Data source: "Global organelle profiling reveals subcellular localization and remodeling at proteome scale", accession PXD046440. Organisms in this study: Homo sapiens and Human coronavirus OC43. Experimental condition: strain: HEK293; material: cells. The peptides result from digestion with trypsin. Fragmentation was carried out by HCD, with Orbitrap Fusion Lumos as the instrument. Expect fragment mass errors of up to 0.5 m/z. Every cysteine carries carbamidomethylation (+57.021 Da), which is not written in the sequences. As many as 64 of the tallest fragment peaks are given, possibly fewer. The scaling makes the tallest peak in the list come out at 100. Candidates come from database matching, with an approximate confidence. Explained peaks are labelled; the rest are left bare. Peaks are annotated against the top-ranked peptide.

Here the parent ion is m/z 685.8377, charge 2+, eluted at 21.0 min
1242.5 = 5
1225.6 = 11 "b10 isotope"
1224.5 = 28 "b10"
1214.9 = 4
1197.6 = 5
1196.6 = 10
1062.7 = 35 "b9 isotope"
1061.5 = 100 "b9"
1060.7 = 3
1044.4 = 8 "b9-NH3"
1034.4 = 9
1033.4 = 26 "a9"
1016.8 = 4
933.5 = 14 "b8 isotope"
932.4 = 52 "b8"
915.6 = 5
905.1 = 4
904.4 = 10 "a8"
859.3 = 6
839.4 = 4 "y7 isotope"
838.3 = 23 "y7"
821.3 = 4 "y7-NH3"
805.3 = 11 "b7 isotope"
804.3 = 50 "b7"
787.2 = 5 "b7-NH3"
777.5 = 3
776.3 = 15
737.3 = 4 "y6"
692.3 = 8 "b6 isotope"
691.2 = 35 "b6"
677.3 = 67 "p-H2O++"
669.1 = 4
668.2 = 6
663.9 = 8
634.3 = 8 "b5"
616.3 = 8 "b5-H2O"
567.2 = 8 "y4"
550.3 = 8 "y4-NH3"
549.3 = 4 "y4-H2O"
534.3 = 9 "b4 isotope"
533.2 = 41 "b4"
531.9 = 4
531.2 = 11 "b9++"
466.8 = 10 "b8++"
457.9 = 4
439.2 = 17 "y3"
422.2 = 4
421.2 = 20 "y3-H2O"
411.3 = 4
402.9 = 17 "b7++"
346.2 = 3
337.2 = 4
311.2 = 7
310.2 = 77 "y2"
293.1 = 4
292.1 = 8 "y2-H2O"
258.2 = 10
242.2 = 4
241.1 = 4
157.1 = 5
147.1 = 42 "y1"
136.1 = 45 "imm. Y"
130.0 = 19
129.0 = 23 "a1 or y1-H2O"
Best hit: RNFDTGLQEYK (99%)
Mods: none | Chemical formula: C60H91N17O20 | Theoretical neutral mass: 1369.6626 Da | Cleavages seen: 7 of 10 | Taxon: Homo sapiens | Measured neutral mass: 1369.661 Da | Order not shown by the fragments: R1-D4